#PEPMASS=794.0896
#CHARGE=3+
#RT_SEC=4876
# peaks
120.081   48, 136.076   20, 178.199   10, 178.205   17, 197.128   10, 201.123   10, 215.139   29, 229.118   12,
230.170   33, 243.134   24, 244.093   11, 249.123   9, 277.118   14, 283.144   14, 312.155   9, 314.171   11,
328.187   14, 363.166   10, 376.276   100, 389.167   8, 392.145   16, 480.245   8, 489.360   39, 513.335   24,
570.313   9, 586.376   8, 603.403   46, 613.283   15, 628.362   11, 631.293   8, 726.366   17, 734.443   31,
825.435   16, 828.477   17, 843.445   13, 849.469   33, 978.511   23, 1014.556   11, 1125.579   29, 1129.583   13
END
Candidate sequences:
1) ELSSVDLVIEAVFEDMNLK[+229.1629]: almost certain
PTMs: a TMT 6/10/11-plex tag on K19; Chemical formula: C103[13C]4H175N22[15N]O35S; Theoretical neutral mass: 2379.2446 Da; Precursor mass error: +1.0 ppm; Matched intensity: 77%; Bond coverage: 10 of 18; Protein match: Peroxisomal bifunctional enzyme (Ehhadh, Q9DBM2); Location: 366-384
Fragment ions: 376.28 -> y1; 489.36 -> y2; 603.40 -> y3; 734.44 -> y4; 849.47 -> y5; 978.51 -> y6; 1125.58 -> y7; 243.13 -> b2; 631.29 -> b6; 843.45 -> b8; 586.38 -> y3-NH3; 312.16 -> b3-H2O; 613.28 -> b6-H2O; 726.37 -> b7-H2O; 825.44 -> b8-H2O; 215.14 -> a2; 201.12 -> internal-LS; 229.12 -> internal-DL; 249.12 -> internal-FE-CO; 277.12 -> internal-FE; 314.17 -> internal-IEA; 328.19 -> internal-VDL; 389.17 -> internal-SSVD; 392.15 -> internal-FED; 120.08 -> immonium F; 230.17 -> whole tag

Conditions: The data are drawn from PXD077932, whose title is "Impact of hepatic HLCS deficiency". In terms of species, the sample is from Mus musculus. Sample conditions: run type: fraction series; material: liver; genotype: Hlcs floxed; time: 24 h fasted; tmt mix: eGFP-injected control and iCre-injected Hlcs liver knockout; fraction: 1. The proteins were cleaved with trypsin. Precursors were fragmented using HCD; instrument: Orbitrap Fusion Lumos.